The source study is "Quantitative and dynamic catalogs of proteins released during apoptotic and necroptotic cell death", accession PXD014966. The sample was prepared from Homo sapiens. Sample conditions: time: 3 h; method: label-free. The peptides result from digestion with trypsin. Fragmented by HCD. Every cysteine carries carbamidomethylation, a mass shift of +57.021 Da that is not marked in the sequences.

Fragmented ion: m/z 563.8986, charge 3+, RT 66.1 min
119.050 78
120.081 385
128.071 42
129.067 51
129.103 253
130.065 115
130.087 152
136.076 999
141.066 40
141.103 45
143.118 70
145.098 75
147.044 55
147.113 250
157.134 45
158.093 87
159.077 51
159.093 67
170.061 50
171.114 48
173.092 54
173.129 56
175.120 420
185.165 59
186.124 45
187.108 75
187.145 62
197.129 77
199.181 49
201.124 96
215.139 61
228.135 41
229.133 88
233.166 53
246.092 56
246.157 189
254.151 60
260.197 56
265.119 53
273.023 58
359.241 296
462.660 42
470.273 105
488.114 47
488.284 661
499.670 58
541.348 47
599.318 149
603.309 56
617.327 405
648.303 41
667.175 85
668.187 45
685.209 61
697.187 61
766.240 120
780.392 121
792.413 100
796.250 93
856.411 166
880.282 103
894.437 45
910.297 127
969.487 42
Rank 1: MNVSPDVNYEELAR plus an iron(III) ion in place of three protons (+52.911 Da), site not determined 90%
Protein: 26S proteasome regulatory subunit 6A (PSMC3, P17980); Residues: 373-386; Taxon: Homo sapiens; Neutral mass: 1688.674 Da
Peak identities: 136.076: immonium Y | 488.284: y4 | 175.120: y1 | 617.327: y5 | 359.241: y3 | 246.157: y2 | 599.318: y5-H2O | 910.297: b8 | 780.392: y6 | 470.273: y4-H2O | 796.250: b7 | 229.133: y2-NH3 | 158.093: y1-NH3 | 187.108: internal VS | 697.187: b6 | 246.092: b2 | 894.437: y7